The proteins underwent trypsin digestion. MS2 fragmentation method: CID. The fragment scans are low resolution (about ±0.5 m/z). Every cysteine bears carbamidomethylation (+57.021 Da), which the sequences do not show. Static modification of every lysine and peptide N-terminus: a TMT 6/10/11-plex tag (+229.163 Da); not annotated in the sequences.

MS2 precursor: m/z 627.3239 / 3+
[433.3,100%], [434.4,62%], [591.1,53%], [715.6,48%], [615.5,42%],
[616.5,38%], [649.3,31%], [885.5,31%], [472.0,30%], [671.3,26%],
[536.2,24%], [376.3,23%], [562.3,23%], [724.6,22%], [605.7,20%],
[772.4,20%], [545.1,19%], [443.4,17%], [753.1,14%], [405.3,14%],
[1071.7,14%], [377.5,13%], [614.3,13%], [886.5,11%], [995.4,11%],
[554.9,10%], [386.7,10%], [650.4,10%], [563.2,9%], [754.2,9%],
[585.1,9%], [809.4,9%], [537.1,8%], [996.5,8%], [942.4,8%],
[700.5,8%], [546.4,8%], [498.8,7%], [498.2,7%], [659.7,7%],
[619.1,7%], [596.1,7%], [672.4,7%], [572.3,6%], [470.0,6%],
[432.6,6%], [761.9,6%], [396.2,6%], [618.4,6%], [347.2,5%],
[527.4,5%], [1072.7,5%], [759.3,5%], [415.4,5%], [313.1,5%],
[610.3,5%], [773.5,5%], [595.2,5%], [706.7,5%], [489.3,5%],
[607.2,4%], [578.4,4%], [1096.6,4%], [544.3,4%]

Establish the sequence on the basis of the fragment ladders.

Neutral precursor mass: 1878.950 Da, from m/z 627.3239 at charge 3+.

Reading from the C-terminal end, the y series starts at water plus a proton (19.018):
y1 376.3: +357.3 = K(+229.16)
y2 433.3: +57.0 = G
y3 562.3: +129.0 = E
y4 649.3: +87.0 = S
y5 809.4: +160.1 = C(+57.02)
y? 995.4: +186.0 = possibly W, or A + D, or E + G, or S + V
What remains between the final y ion and the whole peptide (MH+)? 884.6 = a gap of unknown composition

From a start of one proton (1.007), the b ions read from the N-terminal end:
b? 572.3: +571.3 = possibly R + W, after taking off the terminal +229.16
b? 671.3: +99.0 = V
b? 772.4: +101.1 = T
b? 885.5: +113.1 = L/I
b? 942.4: +56.9 = G
b? 1071.7: +129.3 = E

Putting the steps together: [571.3 Da]VTLGECSEGK. This is not a full sequence. Read L as L or I.

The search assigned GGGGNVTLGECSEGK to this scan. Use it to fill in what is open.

571.3: [TMT6plex]-GGGGN, 571.292 by calculation
Calculated mass 1878.951 Da; observed 1878.950 Da.

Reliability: 0.99
Identified fragments: {"y_1": 376.3, "b_7++": 386.7, "y_5++": 405.3, "y_2": 433.3, "b_8++": 443.4, "b_9++": 472.0, "y_7++": 498.2, "b_10++": 536.2, "y_8++": 554.9, "y_3": 562.3, "y_3 isotope": 563.2, "b_5": 572.3, "y_9++": 605.7, "b_11-H2O++": 607.2, "y_4": 649.3, "y_4 isotope": 650.4, "b_12++": 659.7, "b_6": 671.3, "b_6 isotope": 672.4, "b_13-H2O++": 715.6, "b_13++": 724.6, "b_14++": 753.1, "b_7": 772.4, "b_7 isotope": 773.5, "y_5": 809.4, "b_8": 885.5, "b_8 isotope": 886.5, "b_9": 942.4, "y_7": 995.4, "y_7 isotope": 996.5, "b_10": 1071.7, "b_10 isotope": 1072.7}